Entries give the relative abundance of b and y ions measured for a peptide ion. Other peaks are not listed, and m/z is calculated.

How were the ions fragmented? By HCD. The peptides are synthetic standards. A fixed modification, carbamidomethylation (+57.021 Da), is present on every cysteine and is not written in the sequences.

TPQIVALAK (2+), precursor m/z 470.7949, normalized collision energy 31
147.113 33 y1
199.108 17 b2
218.150 20 y2
251.173 1 y5²⁺
327.166 6 b3
331.234 5 y3
371.745 2 y7²⁺
402.271 17 y4
420.271 100 y8²⁺
440.250 6 b4
501.340 24 y5
539.319 3 b5
610.356 9 b6
614.424 30 y6
723.440 2 b7
742.482 26 y7
839.535 3 y8

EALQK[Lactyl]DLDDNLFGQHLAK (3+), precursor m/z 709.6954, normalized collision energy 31
147.113 32 y1
166.121 1 y3²⁺
201.087 78 b2
218.150 35 y2
314.171 18 b3
321.676 2 b5²⁺
327.190 10 y6²⁺
331.234 39 y3
379.190 3 b6²⁺
400.724 21 y7²⁺
468.293 31 y4
514.288 6 y9²⁺
550.759 3 b9²⁺
571.801 11 y10²⁺
596.352 8 y5
607.780 4 b10²⁺
629.315 33 y11²⁺
642.346 13 b5
653.373 89 y6
685.857 13 y12²⁺
743.370 58 y13²⁺
757.373 20 b6
766.367 1 b13²⁺
800.441 100 y7
843.428 46 y14²⁺
898.926 29 b15²⁺
913.525 26 y8
955.468 3 b16²⁺
964.000 3 y16²⁺
985.484 4 b8
1027.568 6 y9
1100.511 4 b9
1142.595 17 y10
1214.554 5 b10
1257.622 25 y11
1327.638 1 b11
1370.706 6 y12
1485.733 8 y13
1659.786 1 b14
1685.849 4 y14

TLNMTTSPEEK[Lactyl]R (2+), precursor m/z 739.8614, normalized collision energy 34
175.119 97 y1
215.139 43 b2
329.182 40 b3
375.235 22 y2
409.206 9 y6²⁺
460.222 7 b4
504.278 14 y3
730.373 90 y5
817.405 68 y6
918.453 79 y7
1019.500 100 y8
1150.541 42 y9
1264.584 45 y10

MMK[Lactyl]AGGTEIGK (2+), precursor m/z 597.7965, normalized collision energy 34
147.113 31 y1
204.134 30 y2
263.088 10 b2
317.218 28 y3
446.261 8 y4
463.204 52 b3
466.756 20 y9²⁺
524.744 13 b10²⁺
532.276 27 y10²⁺
534.241 90 b4
547.309 5 y5
604.330 7 y6
661.352 70 y7
732.389 100 y8
932.505 61 y9
1063.545 20 y10

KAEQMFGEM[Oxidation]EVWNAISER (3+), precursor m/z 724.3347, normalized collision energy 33
175.119 100 y1
200.139 4 b2
304.162 7 y2
329.182 3 b3
391.194 18 y3
457.241 5 b4
504.278 15 y4
534.728 3 b9²⁺
575.315 25 y5
588.281 9 b5
689.358 41 y6
690.317 4 y11²⁺
735.349 12 b6
792.362 5 y13²⁺
792.371 5 b7
875.437 82 y7
921.413 18 b8
974.505 12 y8
1068.449 6 b9
1197.491 16 b10
1296.560 7 b11

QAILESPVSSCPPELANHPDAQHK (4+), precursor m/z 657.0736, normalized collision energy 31
147.113 17 y1
200.103 27 b2
313.187 11 b3
348.177 4 y6²⁺
426.271 2 b4
452.893 2 y12³⁺
473.728 2 y8²⁺
483.267 9 y4
485.244 7 y13³⁺
555.314 4 b5
598.294 1 y5
642.346 16 b6
678.836 26 y12²⁺
695.347 17 y6
727.363 100 y13²⁺
807.378 9 y14²⁺
809.397 3 y22³⁺
838.467 8 b8
850.894 6 y15²⁺
894.410 5 y16²⁺
943.944 1 y17²⁺
946.449 3 y8
1012.531 2 b10
1014.496 1 b19²⁺
1017.486 1 y9
1130.570 1 y10
1172.562 1 b11
1356.666 2 y12
1453.718 1 y13

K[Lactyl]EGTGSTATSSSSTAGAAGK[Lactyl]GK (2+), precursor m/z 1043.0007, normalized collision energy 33
147.113 5 y1
204.134 35 y2
330.166 56 b2
387.187 39 b3
404.250 33 y3
461.272 98 y4
488.235 16 b4
532.309 83 y5
540.246 6 b11²⁺
545.257 7 b5
603.346 25 y6
627.278 3 b13²⁺
632.289 3 b6
660.367 100 y7
731.405 45 y8
804.373 4 b8
832.452 28 y9
905.421 3 b9
919.484 38 y10
1006.516 36 y11
1093.548 57 y12
1180.580 85 y13
1281.628 89 y14
1352.665 49 y15
1453.713 31 y16
1540.745 19 y17
1597.766 30 y18
1698.814 6 y19
1755.836 16 y20

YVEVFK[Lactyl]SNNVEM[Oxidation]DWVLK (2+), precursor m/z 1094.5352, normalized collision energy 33
147.113 40 y1
260.197 17 y2
263.139 100 b2
359.265 6 y3
392.182 88 b3
491.250 16 b4
545.345 22 y4
660.372 13 y5
807.407 8 y6
936.450 13 y7
1149.561 18 y9
1263.604 12 y10
1350.636 24 y11
1550.752 16 y12

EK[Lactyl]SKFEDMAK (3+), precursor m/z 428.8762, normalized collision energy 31
147.113 100 y1
218.150 48 y2
346.684 2 b5²⁺
349.190 31 y3
370.668 12 y6²⁺
417.198 16 b3
434.715 33 y7²⁺
464.217 65 y4
478.231 51 y8²⁺
578.289 19 y9²⁺
593.260 37 y5
740.328 62 y6

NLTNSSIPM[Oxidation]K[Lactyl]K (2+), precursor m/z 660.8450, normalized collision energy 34
147.113 23 y1
228.134 100 b2
329.182 1 b3
347.229 22 y2
443.225 1 b4
617.289 6 b6
730.373 2 b7

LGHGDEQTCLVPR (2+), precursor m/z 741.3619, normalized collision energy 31
171.113 13 b2
175.119 70 y1
272.172 71 y2
305.135 3 b6²⁺
308.172 55 b3
480.220 14 b5
484.324 9 y4
559.269 7 y9²⁺
609.263 26 b6
644.355 22 y5
656.309 81 y11²⁺
684.820 3 y12²⁺
737.321 4 b7
745.403 29 y6
838.369 3 b8
873.461 8 y7
1002.504 27 y8
1111.484 24 b10
1174.552 100 y10
1210.552 3 b11
1368.632 9 y12

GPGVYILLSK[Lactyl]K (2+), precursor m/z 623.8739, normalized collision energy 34
147.113 10 y1
155.081 38 b2
212.103 58 b3
311.171 26 b4
347.229 31 y2
434.261 56 y3
474.235 7 b5
547.345 39 y4
587.319 5 b6
595.363 3 y10²⁺
660.429 51 y5
700.403 2 b7
773.513 41 y6
936.576 100 y7
1035.645 10 y8
1092.666 25 y9